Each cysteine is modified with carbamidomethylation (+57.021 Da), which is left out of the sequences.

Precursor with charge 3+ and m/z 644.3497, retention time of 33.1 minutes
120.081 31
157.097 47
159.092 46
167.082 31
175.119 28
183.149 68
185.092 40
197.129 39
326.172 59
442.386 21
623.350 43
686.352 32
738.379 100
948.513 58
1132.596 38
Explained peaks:
mz,ion
175.12,y1+ +R
623.35,y5+
738.38,y6+ +D
948.51,y8+ +PI
1132.60,y10+ +PS
686.35,b6+
197.13,b2-H2O+
326.17,b3-H2O+
157.10,int(PS-CO)
167.08,int(PS-H2O)
185.09,int(PS)
120.08,Imm-F
159.09,Imm-W
Match: ITEVWGIPSPIDTVFTR [probable, 90%]
Mods: none
Formula: C90H139N21O26
Intensity explained: 87%
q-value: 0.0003
Organism: Mus musculus

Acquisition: This sample is of Mus musculus origin. The enzyme used for digestion was trypsin. Instrument for these spectra: Q Exactive.